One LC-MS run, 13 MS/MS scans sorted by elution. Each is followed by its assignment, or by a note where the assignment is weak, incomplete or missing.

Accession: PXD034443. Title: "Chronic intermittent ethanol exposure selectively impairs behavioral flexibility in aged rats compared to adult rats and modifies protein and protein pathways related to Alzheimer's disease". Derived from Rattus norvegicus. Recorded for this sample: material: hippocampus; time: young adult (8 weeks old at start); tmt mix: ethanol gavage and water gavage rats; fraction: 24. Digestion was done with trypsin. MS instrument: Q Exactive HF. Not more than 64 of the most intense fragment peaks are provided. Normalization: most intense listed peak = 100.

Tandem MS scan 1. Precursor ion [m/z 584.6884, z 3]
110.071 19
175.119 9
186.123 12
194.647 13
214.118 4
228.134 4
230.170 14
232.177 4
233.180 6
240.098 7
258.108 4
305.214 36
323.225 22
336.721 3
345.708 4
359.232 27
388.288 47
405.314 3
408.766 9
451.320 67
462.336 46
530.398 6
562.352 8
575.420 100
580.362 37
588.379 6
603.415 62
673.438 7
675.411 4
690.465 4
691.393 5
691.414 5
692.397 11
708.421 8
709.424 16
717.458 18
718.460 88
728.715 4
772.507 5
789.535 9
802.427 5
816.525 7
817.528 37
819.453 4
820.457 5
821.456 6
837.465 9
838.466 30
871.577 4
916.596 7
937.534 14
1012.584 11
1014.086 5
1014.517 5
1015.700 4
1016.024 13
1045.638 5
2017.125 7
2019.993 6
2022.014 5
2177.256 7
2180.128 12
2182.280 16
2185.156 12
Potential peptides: not identified

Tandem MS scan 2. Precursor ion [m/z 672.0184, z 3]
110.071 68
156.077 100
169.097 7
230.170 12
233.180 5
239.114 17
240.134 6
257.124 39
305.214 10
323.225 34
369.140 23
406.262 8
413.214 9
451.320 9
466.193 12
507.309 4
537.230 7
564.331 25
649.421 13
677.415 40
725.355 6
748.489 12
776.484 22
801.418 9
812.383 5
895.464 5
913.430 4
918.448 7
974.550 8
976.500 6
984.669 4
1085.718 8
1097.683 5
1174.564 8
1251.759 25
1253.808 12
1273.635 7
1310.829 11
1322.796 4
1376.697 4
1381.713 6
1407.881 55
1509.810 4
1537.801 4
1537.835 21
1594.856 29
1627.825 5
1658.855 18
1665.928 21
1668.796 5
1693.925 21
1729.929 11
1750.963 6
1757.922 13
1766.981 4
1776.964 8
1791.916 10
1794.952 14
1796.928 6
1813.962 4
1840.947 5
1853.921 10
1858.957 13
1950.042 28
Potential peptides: not identified

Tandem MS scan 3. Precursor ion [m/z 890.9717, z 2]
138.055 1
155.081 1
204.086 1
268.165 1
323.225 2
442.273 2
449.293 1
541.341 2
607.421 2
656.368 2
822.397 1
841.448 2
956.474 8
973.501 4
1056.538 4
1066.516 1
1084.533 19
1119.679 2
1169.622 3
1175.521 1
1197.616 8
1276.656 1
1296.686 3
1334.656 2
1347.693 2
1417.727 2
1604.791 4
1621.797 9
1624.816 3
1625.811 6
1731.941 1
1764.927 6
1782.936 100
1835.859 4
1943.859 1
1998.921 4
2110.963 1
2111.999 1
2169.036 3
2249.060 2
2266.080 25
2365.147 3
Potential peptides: unidentified

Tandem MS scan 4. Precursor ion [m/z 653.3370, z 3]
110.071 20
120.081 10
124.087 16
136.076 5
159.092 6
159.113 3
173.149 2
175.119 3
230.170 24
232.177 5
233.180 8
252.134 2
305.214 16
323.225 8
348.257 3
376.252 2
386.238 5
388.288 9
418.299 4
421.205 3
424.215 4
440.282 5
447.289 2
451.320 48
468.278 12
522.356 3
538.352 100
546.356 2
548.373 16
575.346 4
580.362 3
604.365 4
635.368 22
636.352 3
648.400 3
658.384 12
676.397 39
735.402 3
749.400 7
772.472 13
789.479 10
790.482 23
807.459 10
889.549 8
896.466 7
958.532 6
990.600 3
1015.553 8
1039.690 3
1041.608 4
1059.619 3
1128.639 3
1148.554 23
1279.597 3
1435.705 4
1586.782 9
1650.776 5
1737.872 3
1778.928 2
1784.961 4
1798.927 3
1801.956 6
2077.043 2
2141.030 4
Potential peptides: none found

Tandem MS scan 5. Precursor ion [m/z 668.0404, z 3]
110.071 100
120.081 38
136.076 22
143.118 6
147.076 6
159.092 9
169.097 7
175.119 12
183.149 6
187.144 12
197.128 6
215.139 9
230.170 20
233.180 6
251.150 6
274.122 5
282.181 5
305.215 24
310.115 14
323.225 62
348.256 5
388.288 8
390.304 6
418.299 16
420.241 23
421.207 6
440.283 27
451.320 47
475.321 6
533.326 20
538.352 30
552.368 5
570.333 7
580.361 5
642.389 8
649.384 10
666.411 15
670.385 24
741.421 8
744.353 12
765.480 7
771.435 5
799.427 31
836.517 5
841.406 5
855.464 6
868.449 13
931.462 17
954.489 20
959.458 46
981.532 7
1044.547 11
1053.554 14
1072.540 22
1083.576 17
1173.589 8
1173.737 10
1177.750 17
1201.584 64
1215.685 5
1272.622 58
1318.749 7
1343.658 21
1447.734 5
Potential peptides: no reliable match

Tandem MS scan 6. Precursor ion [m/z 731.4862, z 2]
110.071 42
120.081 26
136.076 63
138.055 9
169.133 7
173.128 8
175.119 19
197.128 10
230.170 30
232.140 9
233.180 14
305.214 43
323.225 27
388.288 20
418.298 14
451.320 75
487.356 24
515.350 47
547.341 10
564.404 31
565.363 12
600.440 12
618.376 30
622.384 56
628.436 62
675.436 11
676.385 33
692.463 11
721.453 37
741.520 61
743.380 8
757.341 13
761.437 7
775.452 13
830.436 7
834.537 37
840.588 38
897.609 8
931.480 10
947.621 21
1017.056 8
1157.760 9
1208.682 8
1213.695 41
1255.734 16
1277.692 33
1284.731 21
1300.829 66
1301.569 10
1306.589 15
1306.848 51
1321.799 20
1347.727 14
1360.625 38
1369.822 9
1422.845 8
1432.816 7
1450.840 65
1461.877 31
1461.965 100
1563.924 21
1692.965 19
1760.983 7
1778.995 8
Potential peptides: none found

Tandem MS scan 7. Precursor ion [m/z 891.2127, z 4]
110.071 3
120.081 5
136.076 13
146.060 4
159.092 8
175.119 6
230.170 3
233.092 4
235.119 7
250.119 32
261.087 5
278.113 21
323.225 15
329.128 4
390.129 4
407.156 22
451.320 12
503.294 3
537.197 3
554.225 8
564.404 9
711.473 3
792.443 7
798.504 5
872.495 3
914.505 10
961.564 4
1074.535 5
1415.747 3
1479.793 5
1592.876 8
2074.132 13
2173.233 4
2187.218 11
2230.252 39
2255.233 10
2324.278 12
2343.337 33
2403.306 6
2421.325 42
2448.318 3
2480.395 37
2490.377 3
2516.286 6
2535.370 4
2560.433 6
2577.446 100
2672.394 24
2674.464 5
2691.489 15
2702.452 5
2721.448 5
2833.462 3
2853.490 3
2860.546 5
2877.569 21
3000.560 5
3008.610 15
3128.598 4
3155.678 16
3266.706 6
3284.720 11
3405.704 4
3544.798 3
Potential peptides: no confident match

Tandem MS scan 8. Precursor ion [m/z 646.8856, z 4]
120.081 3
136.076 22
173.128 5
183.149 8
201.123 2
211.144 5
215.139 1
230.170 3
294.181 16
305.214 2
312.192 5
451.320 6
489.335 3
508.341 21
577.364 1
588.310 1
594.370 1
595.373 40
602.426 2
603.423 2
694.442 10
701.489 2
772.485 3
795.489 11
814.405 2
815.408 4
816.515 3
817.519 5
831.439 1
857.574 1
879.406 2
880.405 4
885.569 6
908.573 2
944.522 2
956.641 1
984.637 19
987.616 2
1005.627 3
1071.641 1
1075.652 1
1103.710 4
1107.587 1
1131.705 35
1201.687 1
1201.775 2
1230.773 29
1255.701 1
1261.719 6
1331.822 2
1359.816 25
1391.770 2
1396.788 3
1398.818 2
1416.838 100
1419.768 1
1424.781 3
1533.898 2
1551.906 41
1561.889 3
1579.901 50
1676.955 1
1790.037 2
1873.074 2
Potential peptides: no confident match

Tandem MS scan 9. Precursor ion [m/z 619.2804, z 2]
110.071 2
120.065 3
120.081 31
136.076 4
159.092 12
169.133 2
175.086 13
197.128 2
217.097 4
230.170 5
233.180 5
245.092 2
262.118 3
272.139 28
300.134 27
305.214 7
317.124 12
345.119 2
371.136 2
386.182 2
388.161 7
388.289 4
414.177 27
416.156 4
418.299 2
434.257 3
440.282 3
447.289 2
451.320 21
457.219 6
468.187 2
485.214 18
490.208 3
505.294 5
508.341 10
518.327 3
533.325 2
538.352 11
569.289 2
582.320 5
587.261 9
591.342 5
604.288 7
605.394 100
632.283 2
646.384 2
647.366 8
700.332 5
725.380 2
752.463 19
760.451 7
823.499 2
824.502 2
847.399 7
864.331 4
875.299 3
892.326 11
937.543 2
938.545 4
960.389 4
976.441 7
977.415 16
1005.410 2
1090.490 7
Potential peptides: not identified

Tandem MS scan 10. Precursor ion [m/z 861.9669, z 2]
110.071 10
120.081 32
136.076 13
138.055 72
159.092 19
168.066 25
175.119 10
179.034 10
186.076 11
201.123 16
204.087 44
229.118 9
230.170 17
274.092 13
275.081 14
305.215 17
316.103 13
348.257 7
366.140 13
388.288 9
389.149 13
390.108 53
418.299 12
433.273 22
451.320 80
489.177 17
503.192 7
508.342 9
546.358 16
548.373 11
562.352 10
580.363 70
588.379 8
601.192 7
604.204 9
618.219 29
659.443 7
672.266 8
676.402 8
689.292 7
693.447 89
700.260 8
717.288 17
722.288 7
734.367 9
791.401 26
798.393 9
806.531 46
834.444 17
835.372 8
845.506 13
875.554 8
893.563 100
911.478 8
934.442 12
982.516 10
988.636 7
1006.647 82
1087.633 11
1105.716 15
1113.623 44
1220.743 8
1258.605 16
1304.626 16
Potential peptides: no reliable match
Some peaks fit a peptide that may have been co-isolated: (tmtpro)-C(cam)WFLAWNPTGTLLASC(cam)GGDR/3 at m/z 862.76, with 175.12 [y1], 722.29 [y7], 798.39 [b3], 835.37 [y8], 911.48 [b4], 982.52 [b5], 1304.63 [y13]

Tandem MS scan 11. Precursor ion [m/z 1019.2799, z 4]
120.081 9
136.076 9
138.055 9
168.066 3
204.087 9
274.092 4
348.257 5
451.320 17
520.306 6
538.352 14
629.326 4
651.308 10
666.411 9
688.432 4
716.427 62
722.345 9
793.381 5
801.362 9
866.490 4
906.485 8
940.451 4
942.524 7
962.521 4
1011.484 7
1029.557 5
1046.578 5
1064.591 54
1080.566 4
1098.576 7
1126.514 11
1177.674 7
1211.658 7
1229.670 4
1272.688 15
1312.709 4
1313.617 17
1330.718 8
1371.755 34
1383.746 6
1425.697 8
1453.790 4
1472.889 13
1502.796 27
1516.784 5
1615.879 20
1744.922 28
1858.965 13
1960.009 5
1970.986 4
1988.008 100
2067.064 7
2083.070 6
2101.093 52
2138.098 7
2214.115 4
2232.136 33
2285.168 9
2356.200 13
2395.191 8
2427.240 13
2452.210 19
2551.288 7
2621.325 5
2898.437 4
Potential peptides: unknown

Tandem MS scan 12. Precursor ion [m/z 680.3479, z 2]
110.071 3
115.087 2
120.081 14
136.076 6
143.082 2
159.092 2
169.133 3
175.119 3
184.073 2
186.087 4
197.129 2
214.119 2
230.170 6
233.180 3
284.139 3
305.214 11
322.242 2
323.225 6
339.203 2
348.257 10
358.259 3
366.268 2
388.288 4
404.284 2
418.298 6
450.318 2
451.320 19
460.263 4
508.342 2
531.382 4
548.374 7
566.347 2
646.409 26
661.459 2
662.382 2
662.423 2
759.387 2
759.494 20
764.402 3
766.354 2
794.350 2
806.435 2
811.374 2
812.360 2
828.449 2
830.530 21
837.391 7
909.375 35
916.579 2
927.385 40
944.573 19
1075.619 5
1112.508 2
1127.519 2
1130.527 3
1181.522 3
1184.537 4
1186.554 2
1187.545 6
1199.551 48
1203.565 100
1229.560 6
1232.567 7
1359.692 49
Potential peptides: no confident match

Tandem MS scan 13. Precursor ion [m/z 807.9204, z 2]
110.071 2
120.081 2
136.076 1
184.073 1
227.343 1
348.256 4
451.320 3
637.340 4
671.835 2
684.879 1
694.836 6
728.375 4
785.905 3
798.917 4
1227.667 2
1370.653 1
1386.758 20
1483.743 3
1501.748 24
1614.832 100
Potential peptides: unknown